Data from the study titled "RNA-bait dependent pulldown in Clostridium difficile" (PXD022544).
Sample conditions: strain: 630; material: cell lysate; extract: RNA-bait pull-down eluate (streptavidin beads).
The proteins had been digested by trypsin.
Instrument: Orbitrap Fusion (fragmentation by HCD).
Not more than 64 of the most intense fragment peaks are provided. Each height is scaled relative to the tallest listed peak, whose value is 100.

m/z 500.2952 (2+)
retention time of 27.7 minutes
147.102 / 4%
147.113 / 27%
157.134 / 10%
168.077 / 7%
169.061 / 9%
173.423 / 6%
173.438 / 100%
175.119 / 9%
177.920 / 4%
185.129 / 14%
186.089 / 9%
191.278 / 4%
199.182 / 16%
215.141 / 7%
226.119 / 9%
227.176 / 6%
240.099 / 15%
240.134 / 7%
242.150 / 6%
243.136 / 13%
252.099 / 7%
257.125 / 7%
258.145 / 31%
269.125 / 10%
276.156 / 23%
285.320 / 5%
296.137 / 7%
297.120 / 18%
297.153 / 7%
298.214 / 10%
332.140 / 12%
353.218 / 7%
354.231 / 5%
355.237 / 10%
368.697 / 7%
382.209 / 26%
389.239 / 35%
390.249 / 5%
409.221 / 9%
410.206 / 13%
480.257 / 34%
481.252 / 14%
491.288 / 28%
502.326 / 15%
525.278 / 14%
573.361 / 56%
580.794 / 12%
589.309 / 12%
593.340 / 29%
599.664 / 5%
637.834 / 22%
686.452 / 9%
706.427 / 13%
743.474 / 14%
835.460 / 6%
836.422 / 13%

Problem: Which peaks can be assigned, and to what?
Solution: 147.113 -> y1, 157.134 -> int IA-CO, 168.077 -> b2-H2O, 169.061 -> b2-NH3, 185.129 -> int IA, 186.089 -> b2, 199.182 -> int IL-CO, 215.141 -> int LE-CO, 227.176 -> int IL, 240.099 -> b3-NH3, 242.150 -> int AGI, 243.136 -> int LE, 257.125 -> b3, 258.145 -> y2-H2O, 276.156 -> y2, 296.137 -> b4-H2O, 297.120 -> b4-NH3, 298.214 -> int IAI, 355.237 -> int GIAI, 389.239 -> y3, 409.221 -> b5-H2O, 410.206 -> b5-NH3, 480.257 -> b6-H2O, 491.288 -> p-H2O++, 502.326 -> y4, 573.361 -> y5, 593.340 -> b7-H2O, 686.452 -> y6, 706.427 -> b8-H2O, 743.474 -> y7, 835.460 -> b9-H2O

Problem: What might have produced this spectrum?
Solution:
  QGAGIAILEK (confidence 99%)

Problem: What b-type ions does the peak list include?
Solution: b2 and b3.

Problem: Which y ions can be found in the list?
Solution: y1, y2, y3, y4, y5, y6 and y7.